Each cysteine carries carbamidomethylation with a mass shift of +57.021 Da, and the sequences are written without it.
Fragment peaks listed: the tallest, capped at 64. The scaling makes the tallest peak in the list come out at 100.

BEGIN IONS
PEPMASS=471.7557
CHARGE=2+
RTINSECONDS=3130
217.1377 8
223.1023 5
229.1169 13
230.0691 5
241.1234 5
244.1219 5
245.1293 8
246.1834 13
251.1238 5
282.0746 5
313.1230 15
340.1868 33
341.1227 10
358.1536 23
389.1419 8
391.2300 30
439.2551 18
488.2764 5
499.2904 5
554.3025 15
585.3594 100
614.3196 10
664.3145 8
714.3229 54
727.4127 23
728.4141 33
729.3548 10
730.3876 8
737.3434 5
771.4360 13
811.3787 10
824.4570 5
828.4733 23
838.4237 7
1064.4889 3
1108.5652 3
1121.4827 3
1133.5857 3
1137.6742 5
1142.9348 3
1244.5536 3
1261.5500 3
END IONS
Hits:
1) NGWPLEVK - firm
Formula: C44H67N11O12
Monoisotopic mass: 941.4971 Da
Matched intensity: 41%
Bonds covered: 4 of 7
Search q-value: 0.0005
Measured neutral mass: 941.497 Da
Residues the ladder does not order: P4-E6, V7-K8
What each peak is: {"y2+": 246.1834, "y5+": 585.3594, "y6+": 771.4360, "y7+": 828.4733, "b3+": 358.1536, "b3-NH3+": 341.1227, "int. PLE": 340.1868, "int. PLEV": 439.2551}

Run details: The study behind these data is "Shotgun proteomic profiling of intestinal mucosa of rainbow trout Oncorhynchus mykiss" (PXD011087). The specimen is from Oncorhynchus mykiss. Sample details: material: posterior intestinal mucosa; treatment: Yersinia ruckeri biotype 1 (CSF007-82) bath exposure; time: 3 days post exposure; extract: FASP tryptic digest. Digestion of the proteins employed trypsin. Analysis was carried out on TripleTOF 5600.